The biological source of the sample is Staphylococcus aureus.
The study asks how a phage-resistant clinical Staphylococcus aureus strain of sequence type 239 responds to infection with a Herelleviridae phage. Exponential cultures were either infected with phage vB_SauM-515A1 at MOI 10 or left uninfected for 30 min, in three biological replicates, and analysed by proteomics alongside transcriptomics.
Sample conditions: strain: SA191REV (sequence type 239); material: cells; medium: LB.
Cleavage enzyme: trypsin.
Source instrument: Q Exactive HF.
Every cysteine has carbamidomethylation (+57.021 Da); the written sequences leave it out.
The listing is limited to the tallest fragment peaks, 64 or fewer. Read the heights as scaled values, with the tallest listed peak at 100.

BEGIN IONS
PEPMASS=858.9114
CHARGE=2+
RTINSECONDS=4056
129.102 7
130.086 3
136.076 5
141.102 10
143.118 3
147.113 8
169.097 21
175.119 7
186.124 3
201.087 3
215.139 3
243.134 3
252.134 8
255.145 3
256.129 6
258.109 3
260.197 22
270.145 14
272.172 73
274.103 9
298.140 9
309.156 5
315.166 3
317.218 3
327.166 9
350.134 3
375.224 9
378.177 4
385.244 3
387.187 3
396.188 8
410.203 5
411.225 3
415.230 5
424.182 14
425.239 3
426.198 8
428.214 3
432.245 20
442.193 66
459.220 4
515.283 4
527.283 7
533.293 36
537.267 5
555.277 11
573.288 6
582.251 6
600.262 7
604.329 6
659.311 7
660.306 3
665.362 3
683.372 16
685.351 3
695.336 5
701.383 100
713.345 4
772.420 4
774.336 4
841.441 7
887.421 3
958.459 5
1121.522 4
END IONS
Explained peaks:
y1	175.119
y2	272.172
y6	659.311
y7	774.336
y8	887.421
y9	958.459
y10	1121.522
y2-NH3	255.145
a2	143.118
imm. Y	136.076
Ranking: {"GLPAEQYALDTGNDPR": 0.85}
Molecular formula: C73H113N21O27; Theoretical neutral mass: 1715.8115 Da; Mass error: -1.9 ppm; Share of listed intensity explained: 17%; Bonds covered: 7 of 15; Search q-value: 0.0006; From protein: Leucine--tRNA ligase (leuS, P67512); Protein positions: 82-97; Protein's organism: Staphylococcus aureus; Neutral mass: 1715.808 Da; Cleavage: one end was not made by the enzyme; Order not fixed by the main ion series: G1-Q6, T11-D14